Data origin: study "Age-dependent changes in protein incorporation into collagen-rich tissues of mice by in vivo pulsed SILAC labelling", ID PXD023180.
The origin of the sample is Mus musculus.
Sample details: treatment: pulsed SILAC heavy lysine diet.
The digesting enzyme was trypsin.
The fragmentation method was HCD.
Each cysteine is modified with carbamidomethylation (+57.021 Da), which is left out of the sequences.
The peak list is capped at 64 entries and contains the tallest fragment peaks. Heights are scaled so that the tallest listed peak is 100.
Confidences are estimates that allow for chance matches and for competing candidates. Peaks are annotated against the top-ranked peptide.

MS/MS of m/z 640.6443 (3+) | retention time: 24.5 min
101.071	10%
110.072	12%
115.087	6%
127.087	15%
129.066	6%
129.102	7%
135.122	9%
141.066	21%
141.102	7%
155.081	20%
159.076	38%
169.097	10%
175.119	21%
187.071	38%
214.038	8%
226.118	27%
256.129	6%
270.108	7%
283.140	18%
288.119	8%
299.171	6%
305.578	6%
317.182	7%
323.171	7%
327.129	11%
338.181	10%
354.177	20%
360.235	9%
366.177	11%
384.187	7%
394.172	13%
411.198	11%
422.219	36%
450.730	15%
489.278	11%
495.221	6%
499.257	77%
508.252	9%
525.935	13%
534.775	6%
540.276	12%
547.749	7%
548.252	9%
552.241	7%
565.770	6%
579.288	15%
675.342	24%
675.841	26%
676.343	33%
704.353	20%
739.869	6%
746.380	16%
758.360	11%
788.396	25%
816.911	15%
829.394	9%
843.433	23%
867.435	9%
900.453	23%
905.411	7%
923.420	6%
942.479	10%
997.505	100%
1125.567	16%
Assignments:
175.12	y1
360.24	y3
489.28	y4
675.34	y6
746.38	y7
843.43	y8
422.22	y8 2+
900.45	y9
450.73	y9 2+
997.51	y10
499.26	y10 2+
534.78	y11 2+
1125.57	y12
675.84	y14 2+
704.35	y15 2+
739.87	y16 2+
788.40	y17 2+
816.91	y18 2+
867.44	y19 2+
187.07	b2
288.12	b3
923.42	b11
270.11	b3-H2O
327.13	b4-H2O
495.22	b6-H2O
552.24	b7-H2O
905.41	b11-H2O
159.08	a2
127.09	internal GP-CO
129.07	internal AG
141.10	internal PA-CO
155.08	internal GP
169.10	internal PA
226.12	internal PQ
256.13	internal TGP
283.14	internal GPQ
323.17	internal PAGP
354.18	internal AGPQ
508.25	internal PAGPQG
101.07	imm(Q)
676.34	y14 2+ 13C
Candidate: GETGPAGPQGAPGPAGEEGKR
Posterior probability: 99%
Intensity explained: 78%; Backbone bonds with an ion: 16 of 20; Protein's organism: Mus musculus